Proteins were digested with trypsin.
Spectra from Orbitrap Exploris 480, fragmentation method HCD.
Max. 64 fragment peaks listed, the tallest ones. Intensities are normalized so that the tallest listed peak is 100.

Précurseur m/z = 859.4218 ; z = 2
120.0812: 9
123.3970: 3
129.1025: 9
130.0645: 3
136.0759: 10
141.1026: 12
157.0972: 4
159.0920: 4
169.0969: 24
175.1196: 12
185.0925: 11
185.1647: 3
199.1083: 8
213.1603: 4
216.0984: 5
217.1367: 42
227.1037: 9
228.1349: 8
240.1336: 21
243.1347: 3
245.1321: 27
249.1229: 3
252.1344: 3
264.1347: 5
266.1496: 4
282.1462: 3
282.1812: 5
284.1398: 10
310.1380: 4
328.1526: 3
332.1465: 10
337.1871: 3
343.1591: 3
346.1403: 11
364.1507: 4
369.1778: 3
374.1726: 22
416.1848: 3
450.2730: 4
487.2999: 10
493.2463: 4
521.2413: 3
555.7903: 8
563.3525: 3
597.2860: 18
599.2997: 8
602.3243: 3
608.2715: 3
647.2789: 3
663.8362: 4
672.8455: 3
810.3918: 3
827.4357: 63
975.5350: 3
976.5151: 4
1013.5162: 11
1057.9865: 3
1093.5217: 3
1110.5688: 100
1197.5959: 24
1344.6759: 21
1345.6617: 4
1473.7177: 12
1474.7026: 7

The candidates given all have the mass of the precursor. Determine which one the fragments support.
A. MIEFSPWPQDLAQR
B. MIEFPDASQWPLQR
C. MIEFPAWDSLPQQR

Answer: A
Matched b and y ions per candidate: 16 for A, 10 for B and 9 for C.

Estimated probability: 99%
Peak assignments:
1110.5688,y9
827.4357,y7
217.1367,a2
245.1321,b2
1197.5959,y10
374.1726,b3
1344.6759,y11
175.1196,y1
1473.7177,y12
1013.5162,y8
185.0925,internal-SP
346.1403,internal-EFS-H2O
487.2999,y4
284.1398,internal-PW
120.0812,immonium F
555.7903,y9(2+)
599.2997,y10(2+)
157.0972,internal-SP-CO
663.8362,y11-H2O(2+)
364.1507,internal-EFS
159.0920,immonium W
493.2463,a4
672.8455,y11(2+)
243.1347,internal-IE
608.2715,b5
521.2413,b4
1093.5217,y9-NH3
602.3243,y5